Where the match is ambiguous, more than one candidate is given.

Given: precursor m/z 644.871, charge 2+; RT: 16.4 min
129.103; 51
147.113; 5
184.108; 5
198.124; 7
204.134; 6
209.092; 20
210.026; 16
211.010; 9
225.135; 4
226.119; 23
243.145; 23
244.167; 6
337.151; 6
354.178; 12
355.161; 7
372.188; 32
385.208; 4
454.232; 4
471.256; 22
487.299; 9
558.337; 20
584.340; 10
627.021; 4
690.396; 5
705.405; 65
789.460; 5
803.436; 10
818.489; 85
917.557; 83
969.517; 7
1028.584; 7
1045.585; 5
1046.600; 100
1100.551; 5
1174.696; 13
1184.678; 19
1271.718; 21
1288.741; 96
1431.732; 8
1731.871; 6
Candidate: NKEVIFASRPK
Estimated confidence: firm, 99%
Close rivals: none in contention
Modified residues: none
Molecular formula: C58H97N17O16
Theoretical neutral mass: 1287.7299 Da
Intensity explained: 81%
Bond coverage: 9 of 10
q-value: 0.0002
Source protein: Oxidoreductase, zincbinding dehydrogenase superfamily protein (ACA1_315630, L8GYF9)
Location: 8-18
Neutral mass: 1287.727 Da
Order not fixed by the main ion series: S8-R9
Fragment ions: y9 = 1046.600, prec = 1288.741, y7 = 818.489, y8 = 917.557, y6 = 705.405, y1-H2O = 129.103, b3 = 372.188, b2 = 243.145, b2-NH3 = 226.119, b4 = 471.256, y5 = 558.337, y10 = 1174.696, b3-H2O = 354.178, b5 = 584.340, y4 = 487.299, b3-NH3 = 355.161, y9-H2O = 1028.584, y2 = 244.167, b9 = 1045.585, y1 = 147.113, b4-NH3 = 454.232, b2-H2O = 225.135

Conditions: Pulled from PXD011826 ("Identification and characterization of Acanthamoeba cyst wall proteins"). The sample was sourced from Acanthamoeba castellanii str. Neff. Digestion: trypsin.